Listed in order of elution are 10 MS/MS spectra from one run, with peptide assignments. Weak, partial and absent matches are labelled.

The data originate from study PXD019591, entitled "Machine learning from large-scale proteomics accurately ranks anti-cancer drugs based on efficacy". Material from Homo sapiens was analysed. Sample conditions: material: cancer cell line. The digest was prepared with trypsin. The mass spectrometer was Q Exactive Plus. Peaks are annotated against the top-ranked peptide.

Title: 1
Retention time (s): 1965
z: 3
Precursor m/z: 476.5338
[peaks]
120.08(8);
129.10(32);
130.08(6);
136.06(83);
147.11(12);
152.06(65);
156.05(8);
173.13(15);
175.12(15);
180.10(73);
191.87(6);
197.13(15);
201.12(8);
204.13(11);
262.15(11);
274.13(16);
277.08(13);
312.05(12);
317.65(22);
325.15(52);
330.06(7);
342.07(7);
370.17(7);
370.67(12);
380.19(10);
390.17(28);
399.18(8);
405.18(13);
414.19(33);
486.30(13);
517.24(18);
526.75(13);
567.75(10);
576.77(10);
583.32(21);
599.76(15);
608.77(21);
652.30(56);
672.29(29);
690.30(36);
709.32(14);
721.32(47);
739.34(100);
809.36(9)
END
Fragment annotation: no ion series assigned
Peptide: unassigned
Observed mass: 1426.580 Da

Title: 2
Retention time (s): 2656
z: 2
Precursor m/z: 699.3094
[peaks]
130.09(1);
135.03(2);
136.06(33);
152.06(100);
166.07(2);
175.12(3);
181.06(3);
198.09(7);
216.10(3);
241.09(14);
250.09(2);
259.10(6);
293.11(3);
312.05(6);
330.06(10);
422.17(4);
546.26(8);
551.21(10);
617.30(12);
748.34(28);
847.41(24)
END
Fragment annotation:
y6	748.34
y7	847.41
b4	551.21
y1	175.12
Peptide: Y[Phospho]LGHVEVEESR - 0.90
Modified residues: phosphorylation on Y1
Matched intensity: 23%
From protein: Numb-like protein (NUMBL, Q9Y6R0)
Observed mass: 1396.604 Da

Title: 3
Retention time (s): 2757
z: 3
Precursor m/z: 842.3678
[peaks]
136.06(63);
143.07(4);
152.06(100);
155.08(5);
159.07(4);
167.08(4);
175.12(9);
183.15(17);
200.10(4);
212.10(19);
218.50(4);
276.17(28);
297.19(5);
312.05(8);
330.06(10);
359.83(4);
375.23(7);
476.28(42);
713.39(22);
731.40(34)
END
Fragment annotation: no ion series assigned
Peptide: unassigned
Observed mass: 2524.082 Da

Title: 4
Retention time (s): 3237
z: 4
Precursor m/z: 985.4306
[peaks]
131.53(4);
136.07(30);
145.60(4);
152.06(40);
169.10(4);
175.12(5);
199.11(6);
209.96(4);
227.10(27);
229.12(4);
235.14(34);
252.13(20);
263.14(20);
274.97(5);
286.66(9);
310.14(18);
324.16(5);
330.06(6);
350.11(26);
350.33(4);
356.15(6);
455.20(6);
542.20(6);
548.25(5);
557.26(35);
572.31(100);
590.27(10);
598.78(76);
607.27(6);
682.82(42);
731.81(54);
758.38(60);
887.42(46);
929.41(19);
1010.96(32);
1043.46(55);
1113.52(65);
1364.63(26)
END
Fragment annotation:
y5	572.31
y11-H3PO4++	598.78
y10	1113.52
y7	758.38
y13++	731.81
y8	887.42
y13-H3PO4++	682.82
y10++	557.26
a2	235.14
int. EP	227.10
y13-H3PO4	1364.63
int. PAT[Phospho]	350.11
b2	263.14
y5++	286.66
int. EP-CO	199.11
int. PEE	356.15
int. EPP	324.16
y10-H2O++	548.25
y1	175.12
int. VE	229.12
int. PA	169.10
Peptide: YVEPPEM[Oxidation]IGPMRPEQFSDEVEPAT[Phospho]PEEGEPATQR - 0.30; alternatively YVEPPEMIGPM[Oxidation]RPEQFSDEVEPAT[Phospho]PEEGEPATQR - 0.30
Localization is not certain.
Observed mass: 3937.693 Da

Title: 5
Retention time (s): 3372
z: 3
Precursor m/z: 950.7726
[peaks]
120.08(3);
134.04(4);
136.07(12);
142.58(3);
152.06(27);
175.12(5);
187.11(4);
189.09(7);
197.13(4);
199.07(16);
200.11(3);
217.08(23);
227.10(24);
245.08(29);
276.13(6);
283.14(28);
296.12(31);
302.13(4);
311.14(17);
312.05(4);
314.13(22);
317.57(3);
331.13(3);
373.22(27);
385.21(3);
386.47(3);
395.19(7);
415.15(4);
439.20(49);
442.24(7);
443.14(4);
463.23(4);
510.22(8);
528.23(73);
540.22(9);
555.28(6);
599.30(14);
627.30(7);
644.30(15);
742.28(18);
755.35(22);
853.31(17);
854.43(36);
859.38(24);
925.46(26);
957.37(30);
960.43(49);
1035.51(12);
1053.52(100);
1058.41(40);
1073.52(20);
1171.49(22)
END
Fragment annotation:
b11	1053.52
int. PESVD	528.23
y9-H3PO4	960.43
y9	1058.41
b9	854.43
int. PES-H2O	296.12
y8	957.37
y3	373.22
b10	925.46
y8-H3PO4	859.38
int. ES	217.08
b8	755.35
int. PES	314.13
y10	1171.49
y10-H3PO4	1073.52
y6	742.28
y7-NH3	853.31
y6-H3PO4	644.30
b11-H2O	1035.51
y4	540.22
int. PESVDV	627.30
y4-H3PO4	442.24
int. TS	189.09
int. PSAGLE	555.28
y1	175.12
int. SV	187.11
int. SVD	302.13
int. QSD	331.13
Peptide: APSAGLEEVAQPESVDVITSQSDS[Phospho]PTR - 0.90
Modified residues: phosphorylation on S24
Matched intensity: 70%
From protein: Actin remodeling regulator NHS (NHS, Q6T4R5)
Observed mass: 2849.296 Da

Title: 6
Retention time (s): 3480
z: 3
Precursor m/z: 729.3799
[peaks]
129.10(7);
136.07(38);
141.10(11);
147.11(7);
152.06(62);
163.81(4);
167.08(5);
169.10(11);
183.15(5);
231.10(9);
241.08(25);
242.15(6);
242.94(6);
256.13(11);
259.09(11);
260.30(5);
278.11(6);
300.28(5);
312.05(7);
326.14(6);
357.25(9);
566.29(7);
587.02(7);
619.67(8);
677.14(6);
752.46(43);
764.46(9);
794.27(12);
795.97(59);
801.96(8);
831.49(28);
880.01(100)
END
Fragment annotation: no ion series assigned
Peptide: no peptide assigned
Observed mass: 2185.118 Da

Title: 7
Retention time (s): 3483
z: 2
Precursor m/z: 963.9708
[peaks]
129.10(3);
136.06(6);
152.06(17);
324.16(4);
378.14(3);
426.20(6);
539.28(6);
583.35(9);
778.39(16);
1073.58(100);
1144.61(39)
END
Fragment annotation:
y10	1073.58
y11	1144.61
y7	778.39
int. PVVSTV	583.35
Peptide: SLSSS[Phospho]LQAPVVSTVGMQR - 0.15; alternatively S[Phospho]LSSSLQAPVVSTVGMQR - 0.15; alternatively SLSS[Phospho]SLQAPVVSTVGMQR - 0.15; alternatively SLS[Phospho]SSLQAPVVSTVGMQR - 0.10
Localization is not certain.
Observed mass: 1925.927 Da

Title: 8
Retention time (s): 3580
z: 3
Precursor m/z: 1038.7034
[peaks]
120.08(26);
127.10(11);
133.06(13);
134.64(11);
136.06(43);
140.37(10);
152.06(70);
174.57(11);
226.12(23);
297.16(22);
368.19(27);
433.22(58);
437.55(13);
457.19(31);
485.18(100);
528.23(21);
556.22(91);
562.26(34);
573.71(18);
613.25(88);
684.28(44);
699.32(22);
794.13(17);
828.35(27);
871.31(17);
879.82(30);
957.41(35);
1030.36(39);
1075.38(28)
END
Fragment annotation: no ion series assigned
Peptide: not identified
Observed mass: 3113.088 Da

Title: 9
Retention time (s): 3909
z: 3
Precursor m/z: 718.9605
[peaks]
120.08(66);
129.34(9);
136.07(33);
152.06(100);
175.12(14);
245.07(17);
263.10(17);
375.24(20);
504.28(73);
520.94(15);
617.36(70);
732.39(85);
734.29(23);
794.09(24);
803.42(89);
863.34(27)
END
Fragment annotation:
y7	803.42
y6	732.39
y4	504.28
y5	617.36
imm(F)	120.08
b8-H3PO4	863.34
b7-H3PO4	734.29
y3	375.24
int. DE	245.07
int. FD	263.10
y1	175.12
Peptide: NFS[Phospho]C[Carbamidomethyl]GSVEFDEADLESLR - 0.45; alternatively NFSC[Carbamidomethyl]GS[Phospho]VEFDEADLESLR - 0.45
Localization is not certain.
From protein: Pleckstrin homology-like domain family B member 2 (PHLDB2, Q86SQ0)
Observed mass: 2153.860 Da

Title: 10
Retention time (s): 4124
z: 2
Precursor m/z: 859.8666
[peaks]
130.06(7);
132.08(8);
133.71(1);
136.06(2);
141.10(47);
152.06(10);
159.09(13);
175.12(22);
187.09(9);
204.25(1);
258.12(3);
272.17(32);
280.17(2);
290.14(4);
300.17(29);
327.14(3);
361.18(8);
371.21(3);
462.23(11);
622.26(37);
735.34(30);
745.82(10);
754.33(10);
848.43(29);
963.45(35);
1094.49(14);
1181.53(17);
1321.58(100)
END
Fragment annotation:
y12-H3PO4	1321.58
y5	622.26
y8	963.45
a2	272.17
y6	735.34
y7	848.43
b2	300.17
y1	175.12
y10	1181.53
y9	1094.49
imm(W)	159.09
y4	462.23
y13-H3PO4++	754.33
y3	361.18
y2	290.14
int. WA	258.12
b3	371.21
Peptide: IWAS[Phospho]SMDLLC[Carbamidomethyl]TADR - 0.98
Modified residues: phosphorylation on S4 and carbamidomethylation on C10
Matched intensity: 80%
From protein: Tyrosine-protein phosphatase non-receptor type 13 (PTPN13, Q12923)
Observed mass: 1717.719 Da